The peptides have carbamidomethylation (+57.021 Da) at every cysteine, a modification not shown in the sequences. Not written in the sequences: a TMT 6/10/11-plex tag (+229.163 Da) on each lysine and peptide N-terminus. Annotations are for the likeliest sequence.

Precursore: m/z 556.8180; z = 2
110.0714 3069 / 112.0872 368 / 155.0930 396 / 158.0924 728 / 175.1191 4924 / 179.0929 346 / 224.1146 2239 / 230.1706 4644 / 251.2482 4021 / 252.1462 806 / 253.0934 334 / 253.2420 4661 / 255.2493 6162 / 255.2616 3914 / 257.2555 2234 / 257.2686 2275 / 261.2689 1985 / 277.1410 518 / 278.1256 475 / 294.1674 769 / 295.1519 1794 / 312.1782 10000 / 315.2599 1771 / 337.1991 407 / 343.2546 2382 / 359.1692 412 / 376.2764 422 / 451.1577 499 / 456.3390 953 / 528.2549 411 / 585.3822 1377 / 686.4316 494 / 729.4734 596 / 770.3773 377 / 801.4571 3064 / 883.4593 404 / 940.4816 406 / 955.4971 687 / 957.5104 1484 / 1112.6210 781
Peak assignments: 175.1191 -> y1, 312.1782 -> y2, 528.2549 -> y4, 770.3773 -> y6, 343.2546 -> b1, 456.3390 -> b2, 585.3822 -> b3, 686.4316 -> b4, 801.4571 -> b5, 158.0924 -> y1-NH3, 294.1674 -> y2-H2O, 295.1519 -> y2-NH3, 315.2599 -> a1, 1112.6210 -> parent, 253.0934 -> DH internal, 110.0714 -> imm(H), 112.0872 -> imm(R-NH3), 230.1706 -> cleaved tag
Candidate: LLETDHR, 0.98
Mods: only the fixed ones | Formula: C45[13C]4H82N13[15N]O15 | Matched intensity: 52% | Bond coverage: 6 of 6 | Precursor neutral mass: 1111.621 Da

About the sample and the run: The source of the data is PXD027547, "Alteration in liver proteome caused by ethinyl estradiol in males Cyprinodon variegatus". Taxonomy: Cyprinodon variegatus. Sample conditions: run type: fraction series; material: liver; sex: male; TMT mix: 5 ethinyl estradiol 100 ng/L pools and 5 solvent control (DMSO) pools; time: 7 days exposure. The peptides come from proteins digested with trypsin. Recorded on LTQ Orbitrap Elite.